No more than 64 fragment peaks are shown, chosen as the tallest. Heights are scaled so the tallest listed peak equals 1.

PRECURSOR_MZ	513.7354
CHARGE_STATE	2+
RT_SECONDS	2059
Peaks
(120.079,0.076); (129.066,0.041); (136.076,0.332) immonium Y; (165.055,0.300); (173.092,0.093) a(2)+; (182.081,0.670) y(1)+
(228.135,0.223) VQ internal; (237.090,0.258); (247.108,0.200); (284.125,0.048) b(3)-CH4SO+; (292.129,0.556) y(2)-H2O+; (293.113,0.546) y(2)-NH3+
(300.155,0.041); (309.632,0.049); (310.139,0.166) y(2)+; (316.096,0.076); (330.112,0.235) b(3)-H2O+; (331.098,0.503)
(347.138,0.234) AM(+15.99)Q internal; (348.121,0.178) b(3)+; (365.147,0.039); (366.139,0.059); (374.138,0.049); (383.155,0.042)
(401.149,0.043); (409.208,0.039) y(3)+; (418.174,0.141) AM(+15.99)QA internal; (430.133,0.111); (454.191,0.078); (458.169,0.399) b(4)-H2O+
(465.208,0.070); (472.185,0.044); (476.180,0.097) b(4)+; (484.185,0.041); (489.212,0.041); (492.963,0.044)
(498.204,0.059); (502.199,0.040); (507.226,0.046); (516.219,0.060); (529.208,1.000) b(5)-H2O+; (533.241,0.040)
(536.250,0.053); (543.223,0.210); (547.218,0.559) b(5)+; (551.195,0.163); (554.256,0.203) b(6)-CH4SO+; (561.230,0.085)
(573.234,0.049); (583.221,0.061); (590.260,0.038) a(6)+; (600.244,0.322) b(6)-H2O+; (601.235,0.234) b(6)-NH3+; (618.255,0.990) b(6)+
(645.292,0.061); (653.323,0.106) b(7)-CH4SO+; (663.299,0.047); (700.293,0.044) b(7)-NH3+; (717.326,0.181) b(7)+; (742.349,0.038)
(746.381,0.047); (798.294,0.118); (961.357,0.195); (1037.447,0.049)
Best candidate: EAM(+15.99)QAAVQY
Confidence: 99%
Other candidates: nothing close
Modified residues: oxidation on M3; Molecular formula: C43H67N11O16S; Theoretical neutral mass: 1025.4488 Da; Precursor error: +7.3 ppm; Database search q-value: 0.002; Protein's organism: Homo sapiens

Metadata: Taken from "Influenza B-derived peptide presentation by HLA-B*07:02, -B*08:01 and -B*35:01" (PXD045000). This one is from Homo sapiens. The sample: strain: C1R.B*35:01; material: B-lymphoblastoid cells; genotype: transfected with HLA-B*35:01; treatment: uninfected; extract: HLA class I peptides immunopurified with W6/32 antibody; fraction: pool 2. No protease digestion was performed before the peptides were measured. MS instrument: Q Exactive.